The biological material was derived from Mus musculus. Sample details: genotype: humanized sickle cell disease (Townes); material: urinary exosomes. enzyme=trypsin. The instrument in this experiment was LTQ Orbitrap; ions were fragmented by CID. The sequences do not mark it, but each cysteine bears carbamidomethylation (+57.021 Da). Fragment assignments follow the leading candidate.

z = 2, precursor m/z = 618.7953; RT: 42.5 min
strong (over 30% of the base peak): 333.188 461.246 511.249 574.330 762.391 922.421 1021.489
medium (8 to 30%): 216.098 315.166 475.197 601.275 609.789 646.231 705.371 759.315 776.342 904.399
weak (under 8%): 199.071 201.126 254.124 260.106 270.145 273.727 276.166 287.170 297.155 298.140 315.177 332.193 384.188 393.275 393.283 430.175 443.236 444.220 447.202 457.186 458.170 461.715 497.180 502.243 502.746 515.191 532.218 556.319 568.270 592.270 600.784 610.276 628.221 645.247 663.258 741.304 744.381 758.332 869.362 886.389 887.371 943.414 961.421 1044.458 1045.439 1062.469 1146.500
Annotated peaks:
y2	276.166
y3	333.188
y4	461.246
y5	574.330
y6	705.371
y7	762.391
y8	922.421
y8++	461.715
y9	1021.489
y9++	511.249
y10++	568.270
b2	216.098
b3	315.166
b4	475.197
b5	532.218
b6	663.258
b7	776.342
b8	904.399
b9	961.421
b10	1062.469
y3-H2O	315.177
y4-H2O	443.236
y4-NH3	444.220
y5-H2O	556.319
y7-H2O	744.381
y9-H2O++	502.243
b2-NH3	199.071
b3-H2O	297.155
b3-NH3	298.140
b4-H2O	457.186
b4-NH3	458.170
b5-NH3	515.191
b6-H2O	645.247
b6-NH3	646.231
b7-H2O	758.332
b7-NH3	759.315
b8-H2O	886.389
b8-NH3	887.371
b9-H2O	943.414
b10-H2O	1044.458
b10-NH3	1045.439
a3	287.170
a4	447.202
precursor-H2O++	609.789
precursor-NH3++	610.276
int(VC)	260.106
y9-H2O++ isotope	502.746
Suggested sequence: TNVCGMIQGTR (confident)
Elemental formula: C48H85N17O17S2
Theoretical neutral mass: 1235.5751 Da
Precursor error: +0.8 ppm
Explained intensity: 93%
Cleavages seen: 10 of 10
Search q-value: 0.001